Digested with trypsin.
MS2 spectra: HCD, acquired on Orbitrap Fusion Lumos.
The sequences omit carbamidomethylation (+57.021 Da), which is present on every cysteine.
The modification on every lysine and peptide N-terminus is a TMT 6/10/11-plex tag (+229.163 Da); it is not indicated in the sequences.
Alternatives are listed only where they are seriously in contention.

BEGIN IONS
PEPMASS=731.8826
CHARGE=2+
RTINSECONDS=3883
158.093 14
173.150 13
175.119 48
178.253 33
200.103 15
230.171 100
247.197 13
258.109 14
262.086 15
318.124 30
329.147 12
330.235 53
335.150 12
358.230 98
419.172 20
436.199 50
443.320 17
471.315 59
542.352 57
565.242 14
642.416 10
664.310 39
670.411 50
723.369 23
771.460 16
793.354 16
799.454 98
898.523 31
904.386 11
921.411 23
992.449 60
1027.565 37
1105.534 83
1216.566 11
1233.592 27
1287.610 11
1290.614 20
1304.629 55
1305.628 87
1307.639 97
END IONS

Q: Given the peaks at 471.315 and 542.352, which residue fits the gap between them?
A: Gap 71.037: alanine (A), residue mass 71.037.

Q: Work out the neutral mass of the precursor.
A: 1461.751 Da = 2 × (m/z − 1.00728).

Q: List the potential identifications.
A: QLAQEVETCR
Est. probability: 99%

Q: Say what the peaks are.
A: y1 175.119; y2 335.150; y3 436.199; y4 565.242; y5 664.310; y6 793.354; y7 921.411; y8 992.449; y9 1105.534; b1 358.230; b2 471.315; b3 542.352; b4 670.411; b5 799.454; b6 898.523; b7 1027.565; y1-NH3 158.093; y2-NH3 318.124; y3-NH3 419.172; y7-NH3 904.386; a1 330.235; a2 443.320; a4 642.416; a5 771.460; precursor-NH3^2 723.369; internal AQ 200.103; internal QE 258.109; internal TC 262.086; internal AQE 329.147; tag ion 230.171